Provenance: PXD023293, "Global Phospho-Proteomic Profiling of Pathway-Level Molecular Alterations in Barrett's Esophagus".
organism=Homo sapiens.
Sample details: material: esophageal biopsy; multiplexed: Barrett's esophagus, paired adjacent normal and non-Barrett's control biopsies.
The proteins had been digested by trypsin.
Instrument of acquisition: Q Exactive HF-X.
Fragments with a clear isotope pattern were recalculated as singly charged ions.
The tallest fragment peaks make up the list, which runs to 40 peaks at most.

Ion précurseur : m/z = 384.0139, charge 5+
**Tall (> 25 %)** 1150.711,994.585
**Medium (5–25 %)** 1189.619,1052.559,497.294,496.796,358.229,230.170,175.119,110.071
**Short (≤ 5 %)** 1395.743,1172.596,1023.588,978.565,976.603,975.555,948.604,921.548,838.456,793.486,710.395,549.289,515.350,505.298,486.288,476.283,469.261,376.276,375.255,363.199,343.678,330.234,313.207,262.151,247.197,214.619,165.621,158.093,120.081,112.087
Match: [+229.1629]-QQQLHGERPHLTSR
Probability correct: 99%
Modifications: a TMT 6/10/11-plex tag on the N-terminus; Elemental formula: C78[13C]4H135N28[15N]O24; Error: -0.4 ppm; Cleavages seen: 9 of 13; Source protein: Coiled-coil domain-containing protein 137 (CCDC137, Q6PK04); Organism: Homo sapiens
Identified fragments:
  110.071 imm H
  112.087 imm R-NH3
  158.093 y1-NH3
  175.119 y1
  230.170 tag ion
  262.151 y2
  330.234 a1
  358.229 b1
  363.199 y3
  469.261 b2-NH3
  476.283 y4
  486.288 b2
  710.395 y6
  1052.559 y9
  1172.596 y10-NH3
  1189.619 y10